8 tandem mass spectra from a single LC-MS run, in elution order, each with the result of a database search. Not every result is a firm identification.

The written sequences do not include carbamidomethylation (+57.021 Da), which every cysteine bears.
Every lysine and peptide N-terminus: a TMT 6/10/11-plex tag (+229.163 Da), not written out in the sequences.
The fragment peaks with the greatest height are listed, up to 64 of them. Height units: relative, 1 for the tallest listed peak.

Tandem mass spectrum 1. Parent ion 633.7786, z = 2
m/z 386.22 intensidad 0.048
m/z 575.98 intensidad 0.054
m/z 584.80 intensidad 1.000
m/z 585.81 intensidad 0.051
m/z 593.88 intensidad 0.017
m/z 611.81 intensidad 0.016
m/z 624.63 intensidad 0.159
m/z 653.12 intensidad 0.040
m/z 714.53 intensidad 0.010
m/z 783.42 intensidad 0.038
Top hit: HMSES[Phospho]PNR
Conf.: 85%
Other candidates: another sequence or form (15%)
Modifications: phosphorylation on S5
Mass error: -0.0 ppm
Backbone bonds with an ion: 1 of 7
Source protein: Peptidyl-prolyl cis-trans isomerase G (Ppig, A2AR02)
Protein's organism: Mus musculus
Fragment matches: {"386.22": "y3", "584.80": "p-H3PO4 2+", "624.63": "p-H2O 2+", "783.42": "b5-H3PO4"}

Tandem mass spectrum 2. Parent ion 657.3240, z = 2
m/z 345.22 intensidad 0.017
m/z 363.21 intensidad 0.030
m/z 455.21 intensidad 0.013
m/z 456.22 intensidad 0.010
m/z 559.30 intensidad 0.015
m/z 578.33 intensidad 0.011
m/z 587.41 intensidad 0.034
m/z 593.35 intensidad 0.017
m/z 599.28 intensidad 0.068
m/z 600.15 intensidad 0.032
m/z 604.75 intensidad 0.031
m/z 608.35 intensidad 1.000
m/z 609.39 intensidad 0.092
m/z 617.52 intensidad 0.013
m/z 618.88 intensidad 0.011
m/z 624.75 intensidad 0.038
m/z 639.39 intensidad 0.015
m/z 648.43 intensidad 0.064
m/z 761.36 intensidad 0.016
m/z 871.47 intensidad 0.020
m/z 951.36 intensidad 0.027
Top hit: RS[Phospho]PSVDSTR
Conf.: 80%
Other candidates: RSPS[Phospho]VDSTR (5%); another sequence or form (15%)
Source protein: Splicing regulator ARVCF (Arvcf, P98203)
Protein's organism: Mus musculus
Fragment matches, taking the likeliest candidate: {"363.21": "y3", "455.21": "b2-H3PO4", "608.35": "p-H3PO4 2+", "639.39": "b4-H3PO4", "648.43": "p-H2O 2+", "951.36": "b6"}

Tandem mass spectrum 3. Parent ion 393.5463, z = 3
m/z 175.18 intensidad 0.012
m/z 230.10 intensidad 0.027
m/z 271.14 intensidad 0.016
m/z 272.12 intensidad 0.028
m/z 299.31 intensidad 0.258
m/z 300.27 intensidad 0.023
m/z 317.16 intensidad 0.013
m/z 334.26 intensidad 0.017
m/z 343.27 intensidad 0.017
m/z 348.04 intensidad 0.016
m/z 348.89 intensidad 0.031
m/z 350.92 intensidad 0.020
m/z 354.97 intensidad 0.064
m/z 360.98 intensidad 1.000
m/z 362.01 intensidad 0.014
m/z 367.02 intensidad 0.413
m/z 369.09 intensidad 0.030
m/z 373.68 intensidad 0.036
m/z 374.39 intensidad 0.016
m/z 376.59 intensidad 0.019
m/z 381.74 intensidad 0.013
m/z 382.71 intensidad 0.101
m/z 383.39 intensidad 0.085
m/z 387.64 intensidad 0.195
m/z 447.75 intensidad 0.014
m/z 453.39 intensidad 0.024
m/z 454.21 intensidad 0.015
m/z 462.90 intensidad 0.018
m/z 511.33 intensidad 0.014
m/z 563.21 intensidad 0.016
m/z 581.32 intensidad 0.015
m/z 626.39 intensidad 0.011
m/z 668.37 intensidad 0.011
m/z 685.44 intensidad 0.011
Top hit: SPS[Phospho]GLRPR
Conf.: 75%
Other candidates: S[Phospho]PSGLRPR (20%)
Source protein: Tuberin (Tsc2, Q61037)
Protein's organism: Mus musculus
Fragment matches, taking the likeliest candidate: {"272.12": "y2", "360.98": "p-H3PO4 3+", "367.02": "b5-H2O 2+", "382.71": "y7-H3PO4 2+", "383.39": "y6 2+", "387.64": "p-H2O 3+"}

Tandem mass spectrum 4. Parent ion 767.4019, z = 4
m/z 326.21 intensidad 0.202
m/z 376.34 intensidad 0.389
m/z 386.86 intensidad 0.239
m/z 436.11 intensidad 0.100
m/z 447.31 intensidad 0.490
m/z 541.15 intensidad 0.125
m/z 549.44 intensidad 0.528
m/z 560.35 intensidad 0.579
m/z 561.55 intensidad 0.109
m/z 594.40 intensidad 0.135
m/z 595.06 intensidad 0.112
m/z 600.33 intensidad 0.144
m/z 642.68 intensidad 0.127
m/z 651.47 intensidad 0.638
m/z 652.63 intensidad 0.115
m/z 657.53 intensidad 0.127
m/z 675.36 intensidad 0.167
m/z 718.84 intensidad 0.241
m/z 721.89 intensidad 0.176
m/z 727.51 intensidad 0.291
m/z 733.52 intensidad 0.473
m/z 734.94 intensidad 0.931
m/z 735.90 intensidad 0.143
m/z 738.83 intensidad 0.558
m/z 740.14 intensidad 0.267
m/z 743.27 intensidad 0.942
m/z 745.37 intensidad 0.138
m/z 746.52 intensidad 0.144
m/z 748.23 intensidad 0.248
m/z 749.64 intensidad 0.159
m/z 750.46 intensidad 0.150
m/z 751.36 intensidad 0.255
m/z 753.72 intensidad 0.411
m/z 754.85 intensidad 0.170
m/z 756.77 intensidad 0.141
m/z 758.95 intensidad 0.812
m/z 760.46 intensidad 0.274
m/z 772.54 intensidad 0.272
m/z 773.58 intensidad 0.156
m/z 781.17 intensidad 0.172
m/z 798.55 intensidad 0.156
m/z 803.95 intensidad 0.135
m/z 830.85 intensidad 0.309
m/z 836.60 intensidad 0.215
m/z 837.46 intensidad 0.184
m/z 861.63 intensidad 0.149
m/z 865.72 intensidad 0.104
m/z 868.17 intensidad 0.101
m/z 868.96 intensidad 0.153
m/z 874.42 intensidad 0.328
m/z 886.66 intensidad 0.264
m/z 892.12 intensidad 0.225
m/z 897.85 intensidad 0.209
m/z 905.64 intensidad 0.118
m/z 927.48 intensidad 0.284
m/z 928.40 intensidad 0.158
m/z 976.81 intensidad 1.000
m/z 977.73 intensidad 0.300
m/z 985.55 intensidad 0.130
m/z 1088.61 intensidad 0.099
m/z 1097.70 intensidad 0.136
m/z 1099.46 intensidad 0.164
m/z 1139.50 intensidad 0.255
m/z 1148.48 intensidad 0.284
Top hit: KPNTVSTSHSGS[Phospho]FTPNNPDLAK
Conf.: 20%
Other candidates: KPNTVSTSHSGSFT[Phospho]PNNPDLAK (20%); KPNTVSTSHS[Phospho]GSFTPNNPDLAK (15%); KPNTVSTS[Phospho]HSGSFTPNNPDLAK (15%); another sequence or form (30%)
Fragment matches, taking the likeliest candidate: {"376.34": "y1", "386.86": "y5 2+", "447.31": "y2", "549.44": "y8 2+", "560.35": "y3", "675.36": "y4", "743.27": "p-H3PO4 4+", "749.64": "b10 2+", "772.54": "y5", "773.58": "y5 isotope", "798.55": "b3", "861.63": "b12 2+", "874.42": "b20 3+", "886.66": "y6", "897.85": "y14 2+ or b21 3+", "1097.70": "y8", "1099.46": "b17-H3PO4 2+", "1148.48": "b17 2+"}

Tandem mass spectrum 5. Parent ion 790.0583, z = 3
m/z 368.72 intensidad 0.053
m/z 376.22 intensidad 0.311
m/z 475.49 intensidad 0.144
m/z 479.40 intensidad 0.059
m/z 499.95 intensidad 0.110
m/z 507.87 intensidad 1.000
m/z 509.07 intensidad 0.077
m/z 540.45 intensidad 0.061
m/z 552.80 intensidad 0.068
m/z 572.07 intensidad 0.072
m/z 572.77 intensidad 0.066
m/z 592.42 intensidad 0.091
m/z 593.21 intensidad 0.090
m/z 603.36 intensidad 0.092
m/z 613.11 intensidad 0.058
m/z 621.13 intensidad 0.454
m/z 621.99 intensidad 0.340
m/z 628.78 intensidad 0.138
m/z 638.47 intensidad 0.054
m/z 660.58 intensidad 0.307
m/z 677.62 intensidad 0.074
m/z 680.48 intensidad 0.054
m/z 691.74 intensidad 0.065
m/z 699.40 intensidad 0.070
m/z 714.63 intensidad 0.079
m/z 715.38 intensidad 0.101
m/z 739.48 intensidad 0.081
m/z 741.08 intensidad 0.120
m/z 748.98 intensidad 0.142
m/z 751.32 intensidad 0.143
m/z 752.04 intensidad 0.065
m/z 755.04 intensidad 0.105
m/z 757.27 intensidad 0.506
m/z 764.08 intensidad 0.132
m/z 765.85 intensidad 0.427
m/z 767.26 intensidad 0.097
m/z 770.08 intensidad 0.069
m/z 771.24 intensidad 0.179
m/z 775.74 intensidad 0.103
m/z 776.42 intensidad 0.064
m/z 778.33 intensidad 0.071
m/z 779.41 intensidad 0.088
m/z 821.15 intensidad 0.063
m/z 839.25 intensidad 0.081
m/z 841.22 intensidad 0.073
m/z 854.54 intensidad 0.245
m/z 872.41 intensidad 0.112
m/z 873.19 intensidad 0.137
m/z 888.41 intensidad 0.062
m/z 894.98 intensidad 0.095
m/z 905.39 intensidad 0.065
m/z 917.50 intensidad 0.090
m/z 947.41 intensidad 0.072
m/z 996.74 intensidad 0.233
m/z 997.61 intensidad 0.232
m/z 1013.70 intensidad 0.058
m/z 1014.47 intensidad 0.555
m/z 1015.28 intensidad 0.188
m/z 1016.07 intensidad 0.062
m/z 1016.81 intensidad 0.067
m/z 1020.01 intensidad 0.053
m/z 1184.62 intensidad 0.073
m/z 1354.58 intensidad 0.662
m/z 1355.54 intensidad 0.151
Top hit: SLDS[Phospho]CPSQGLPQEGQVK
Conf.: 50%
Other candidates: S[Phospho]LDSCPSQGLPQEGQVK (40%)
Fragment matches, taking the likeliest candidate: {"376.22": "y1", "475.49": "y2", "507.87": "y7 2+", "603.36": "y3", "621.13": "b9 2+", "628.78": "b10-H3PO4 2+", "660.58": "y4", "748.98": "y12 2+", "757.27": "p-H3PO4 3+", "872.41": "b5", "917.50": "y6", "947.41": "b15 2+", "996.74": "y7-H2O or b16 2+", "1014.47": "y7", "1015.28": "y7 isotope", "1354.58": "b10", "1355.54": "b10 isotope"}

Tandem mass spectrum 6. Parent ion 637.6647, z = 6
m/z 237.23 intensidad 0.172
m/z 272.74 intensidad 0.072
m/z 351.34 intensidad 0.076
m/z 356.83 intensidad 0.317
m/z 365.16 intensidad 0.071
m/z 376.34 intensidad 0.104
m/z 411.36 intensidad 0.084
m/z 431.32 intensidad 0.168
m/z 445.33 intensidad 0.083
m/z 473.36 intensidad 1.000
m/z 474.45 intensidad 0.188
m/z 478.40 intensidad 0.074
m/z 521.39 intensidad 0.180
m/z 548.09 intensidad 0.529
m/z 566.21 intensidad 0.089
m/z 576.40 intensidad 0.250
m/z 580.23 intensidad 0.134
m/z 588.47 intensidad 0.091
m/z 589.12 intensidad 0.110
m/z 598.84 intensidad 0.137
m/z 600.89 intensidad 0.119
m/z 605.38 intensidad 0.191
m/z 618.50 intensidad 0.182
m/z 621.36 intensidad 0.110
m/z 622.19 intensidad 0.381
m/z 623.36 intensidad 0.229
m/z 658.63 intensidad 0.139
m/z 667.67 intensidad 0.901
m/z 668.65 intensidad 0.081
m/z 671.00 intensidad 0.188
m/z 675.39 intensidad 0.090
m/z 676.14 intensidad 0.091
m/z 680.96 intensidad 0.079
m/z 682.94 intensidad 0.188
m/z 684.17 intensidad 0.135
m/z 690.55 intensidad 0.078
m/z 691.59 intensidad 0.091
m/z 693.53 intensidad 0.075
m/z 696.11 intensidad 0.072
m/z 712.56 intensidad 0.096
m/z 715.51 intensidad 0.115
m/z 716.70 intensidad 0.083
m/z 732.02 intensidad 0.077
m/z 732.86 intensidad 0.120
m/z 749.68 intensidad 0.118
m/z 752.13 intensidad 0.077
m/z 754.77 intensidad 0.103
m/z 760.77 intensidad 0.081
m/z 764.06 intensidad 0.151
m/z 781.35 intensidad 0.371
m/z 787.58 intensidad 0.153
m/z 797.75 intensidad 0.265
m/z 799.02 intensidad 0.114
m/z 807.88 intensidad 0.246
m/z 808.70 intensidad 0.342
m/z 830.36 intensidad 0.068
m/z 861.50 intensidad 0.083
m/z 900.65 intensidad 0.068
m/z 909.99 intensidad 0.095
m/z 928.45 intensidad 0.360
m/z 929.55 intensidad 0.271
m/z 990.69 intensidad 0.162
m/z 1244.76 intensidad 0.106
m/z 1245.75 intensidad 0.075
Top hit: LPEDDEPPARPPAPAGAS[Phospho]PLAEPAAPPSTPAAPK
Conf.: 90%
Modifications: phosphorylation on S18
Mass error: -1.2 ppm
Backbone bonds with an ion: 10 of 33
Source protein: Reticulon-4 (Rtn4, Q99P72)
Protein's organism: Mus musculus
Fragment matches: {"237.23": "y2 2+", "272.74": "y3 2+", "356.83": "y5 2+", "376.34": "y1", "473.36": "y2", "474.45": "y2 isotope", "548.09": "y9 2+", "621.36": "p-H3PO4 6+", "667.67": "y12 2+", "675.39": "b10 2+", "712.56": "y5", "732.02": "y13 2+", "781.35": "b5-H2O", "807.88": "b13 2+", "928.45": "b6", "929.55": "b6 isotope", "990.69": "b18-H3PO4 2+", "1244.76": "b22 2+"}

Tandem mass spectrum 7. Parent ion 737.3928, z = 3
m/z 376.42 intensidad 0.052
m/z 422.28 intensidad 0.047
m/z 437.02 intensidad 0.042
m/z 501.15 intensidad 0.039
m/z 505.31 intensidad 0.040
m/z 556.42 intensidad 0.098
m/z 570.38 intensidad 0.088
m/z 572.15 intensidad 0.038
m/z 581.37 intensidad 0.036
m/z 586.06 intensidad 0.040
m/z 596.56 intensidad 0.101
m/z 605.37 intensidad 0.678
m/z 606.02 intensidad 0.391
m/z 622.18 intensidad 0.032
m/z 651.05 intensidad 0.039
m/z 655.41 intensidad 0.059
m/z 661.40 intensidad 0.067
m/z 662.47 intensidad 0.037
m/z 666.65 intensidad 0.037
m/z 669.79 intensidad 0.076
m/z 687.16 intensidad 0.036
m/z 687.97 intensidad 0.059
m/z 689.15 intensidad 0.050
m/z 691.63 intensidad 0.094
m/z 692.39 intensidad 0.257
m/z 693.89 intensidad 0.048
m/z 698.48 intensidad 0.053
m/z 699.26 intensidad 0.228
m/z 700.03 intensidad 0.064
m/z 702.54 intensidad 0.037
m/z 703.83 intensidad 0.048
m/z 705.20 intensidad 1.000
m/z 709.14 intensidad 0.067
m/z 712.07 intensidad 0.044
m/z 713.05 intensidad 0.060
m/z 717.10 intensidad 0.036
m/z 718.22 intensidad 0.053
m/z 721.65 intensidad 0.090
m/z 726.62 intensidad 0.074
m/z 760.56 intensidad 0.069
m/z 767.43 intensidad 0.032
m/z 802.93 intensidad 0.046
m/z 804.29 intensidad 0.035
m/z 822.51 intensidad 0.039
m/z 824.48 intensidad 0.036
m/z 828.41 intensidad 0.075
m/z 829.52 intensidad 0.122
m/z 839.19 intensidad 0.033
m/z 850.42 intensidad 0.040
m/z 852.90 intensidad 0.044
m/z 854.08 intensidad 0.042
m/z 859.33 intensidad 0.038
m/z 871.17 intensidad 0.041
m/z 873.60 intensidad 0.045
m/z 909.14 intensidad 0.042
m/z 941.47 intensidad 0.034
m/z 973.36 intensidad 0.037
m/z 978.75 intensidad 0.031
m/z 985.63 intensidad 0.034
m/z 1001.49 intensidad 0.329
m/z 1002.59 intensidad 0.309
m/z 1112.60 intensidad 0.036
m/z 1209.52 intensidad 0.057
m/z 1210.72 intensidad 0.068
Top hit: TLAGMGLQPGNIS[Phospho]PTSK
Conf.: 98%
Modifications: phosphorylation on S13
Mass error: -0.8 ppm
Backbone bonds with an ion: 8 of 16
Source protein: Protein kinase C eta type (Prkch, P23298)
Protein's organism: Mus musculus
Fragment matches: {"376.42": "y1", "556.42": "y9-H3PO4 2+", "596.56": "y9-H2O 2+", "605.37": "y9 2+", "661.40": "y4", "662.47": "y4 isotope", "691.63": "b12 2+", "705.20": "p-H3PO4 3+", "760.56": "b6", "828.41": "y5", "873.60": "b7", "941.47": "y6", "1001.49": "b8", "1112.60": "y8", "1209.52": "y9"}

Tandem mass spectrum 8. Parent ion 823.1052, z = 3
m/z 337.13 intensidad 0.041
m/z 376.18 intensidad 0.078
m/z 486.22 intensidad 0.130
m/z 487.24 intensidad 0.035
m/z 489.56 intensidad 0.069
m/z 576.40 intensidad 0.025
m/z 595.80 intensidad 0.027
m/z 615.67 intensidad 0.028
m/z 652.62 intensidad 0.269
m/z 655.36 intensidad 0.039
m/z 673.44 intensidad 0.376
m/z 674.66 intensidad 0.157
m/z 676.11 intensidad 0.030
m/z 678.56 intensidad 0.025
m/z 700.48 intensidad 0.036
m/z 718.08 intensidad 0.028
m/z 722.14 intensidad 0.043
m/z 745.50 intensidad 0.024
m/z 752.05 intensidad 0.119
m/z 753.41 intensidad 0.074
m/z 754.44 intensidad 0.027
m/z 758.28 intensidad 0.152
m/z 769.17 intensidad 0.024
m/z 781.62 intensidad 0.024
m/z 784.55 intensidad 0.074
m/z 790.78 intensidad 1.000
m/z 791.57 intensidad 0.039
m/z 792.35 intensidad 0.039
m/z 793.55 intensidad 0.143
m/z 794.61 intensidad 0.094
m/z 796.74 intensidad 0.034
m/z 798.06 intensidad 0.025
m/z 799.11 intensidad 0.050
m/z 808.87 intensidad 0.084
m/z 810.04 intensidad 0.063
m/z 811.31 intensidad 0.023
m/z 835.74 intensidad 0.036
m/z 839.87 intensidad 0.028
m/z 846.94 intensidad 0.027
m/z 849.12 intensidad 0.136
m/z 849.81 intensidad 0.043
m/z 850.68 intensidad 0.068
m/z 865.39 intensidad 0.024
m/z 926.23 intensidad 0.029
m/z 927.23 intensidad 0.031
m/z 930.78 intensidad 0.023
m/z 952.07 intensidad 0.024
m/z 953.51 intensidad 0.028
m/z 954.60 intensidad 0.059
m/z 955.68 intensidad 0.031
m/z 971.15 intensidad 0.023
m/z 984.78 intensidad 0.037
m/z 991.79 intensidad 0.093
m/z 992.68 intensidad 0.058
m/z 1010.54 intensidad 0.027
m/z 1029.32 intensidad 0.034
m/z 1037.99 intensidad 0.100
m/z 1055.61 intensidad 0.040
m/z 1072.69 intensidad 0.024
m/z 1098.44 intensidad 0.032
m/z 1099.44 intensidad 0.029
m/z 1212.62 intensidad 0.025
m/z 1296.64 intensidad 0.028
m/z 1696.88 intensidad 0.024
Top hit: QQPPLGPSS[Phospho]SLLS[Phospho]LPSLK
Conf.: 35%
Other candidates: QQPPLGPSSS[Phospho]LLS[Phospho]LPSLK (30%); QQPPLGPS[Phospho]SSLLS[Phospho]LPSLK (30%)
Source protein: TBC1 domain family member 10B (Tbc1d10b, Q8BHL3)
Protein's organism: Mus musculus
Fragment matches, taking the likeliest candidate: {"376.18": "y1", "486.22": "b2", "487.24": "b2 isotope", "489.56": "y2", "576.40": "y3", "595.80": "b10-H3PO4 2+", "652.62": "b11-H3PO4 2+", "673.44": "y4", "752.05": "y11-H2O 2+", "758.28": "b12 2+", "790.78": "p-H3PO4 3+", "792.35": "b13-H3PO4 2+", "793.55": "b5", "794.61": "b5 isotope", "849.12": "b14-H3PO4 2+", "850.68": "b6", "953.51": "y6", "991.79": "y16 2+", "1037.99": "b17-H2O 2+ or b17-NH3 2+", "1055.61": "y17 2+", "1696.88": "b14-H3PO4"}

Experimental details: Sample organism: Mus musculus. The study asks how striatal RasGRP1 contributes to L-DOPA-induced dyskinesia in a 6-hydroxydopamine lesioned mouse model of Parkinson disease. Striatum from wild type and RasGRP1 knockout mice treated with L-DOPA was analysed by TMT-labelled phosphoproteomics, with both genotypes multiplexed in each plex. Recorded for this sample: material: striatum; treatment: L-DOPA; extract: phosphopeptide enrichment (Fe-NTA). The proteins were cleaved with trypsin. Acquired on Orbitrap Fusion with CID. Fragment masses are of low resolution, good to about 0.5 m/z.